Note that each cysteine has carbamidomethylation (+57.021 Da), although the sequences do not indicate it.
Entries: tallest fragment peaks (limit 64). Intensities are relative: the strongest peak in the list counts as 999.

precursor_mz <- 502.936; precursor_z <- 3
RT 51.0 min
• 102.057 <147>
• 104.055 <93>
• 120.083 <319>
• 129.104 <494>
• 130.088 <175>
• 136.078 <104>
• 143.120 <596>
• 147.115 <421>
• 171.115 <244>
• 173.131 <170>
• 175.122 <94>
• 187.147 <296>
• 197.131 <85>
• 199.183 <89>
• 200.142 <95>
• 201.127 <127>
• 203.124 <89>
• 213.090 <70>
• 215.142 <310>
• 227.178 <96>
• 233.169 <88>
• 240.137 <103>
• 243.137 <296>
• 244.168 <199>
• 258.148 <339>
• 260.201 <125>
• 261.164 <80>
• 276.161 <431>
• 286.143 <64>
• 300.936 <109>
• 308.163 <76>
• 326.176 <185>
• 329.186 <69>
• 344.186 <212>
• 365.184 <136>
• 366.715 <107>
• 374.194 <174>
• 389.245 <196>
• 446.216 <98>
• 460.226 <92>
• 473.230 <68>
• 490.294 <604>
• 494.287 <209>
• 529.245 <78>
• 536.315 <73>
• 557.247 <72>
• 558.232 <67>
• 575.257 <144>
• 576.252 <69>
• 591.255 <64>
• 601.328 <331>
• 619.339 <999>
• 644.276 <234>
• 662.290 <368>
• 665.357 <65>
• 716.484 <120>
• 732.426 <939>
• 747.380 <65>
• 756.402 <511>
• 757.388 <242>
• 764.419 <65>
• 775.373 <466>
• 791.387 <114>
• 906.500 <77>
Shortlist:
1) AKEMDSLLETIEK: 0.99
Modified residues: none
Elemental formula: C64H111N15O24S
Theoretical neutral mass: 1505.7647 Da
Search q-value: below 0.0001
Fragment assignments:
ion	m/z
immonium E	102.06
immonium M	104.06
y1-18	129.10
y1-17	130.09
y1	147.12
int SL-28	173.13
int TI-28	187.15
int TI-18	197.13
int LL-28	199.18
b2	200.14
int SL	201.13
int TI	215.14
int LL	227.18
int LE	243.14
y2-18	258.15
y2	276.16
int LET-18	326.18
b3	329.19
int LET	344.19
y6^2	366.72
y3	389.25
b4	460.23
int ETIE	473.23
y4	490.29
b5-18	557.25
b5-17	558.23
b5	575.26
y5-18	601.33
y5	619.34
b6-18	644.28
b6	662.29
y6	732.43
a7	747.38
b7	775.37

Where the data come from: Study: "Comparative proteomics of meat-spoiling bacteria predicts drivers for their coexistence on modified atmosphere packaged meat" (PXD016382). Recorded for this sample: material: bacterial cells; medium: meat simulation medium; time: exponential growth phase. Digestion: trypsin. Setup: Q Exactive HF-X, HCD.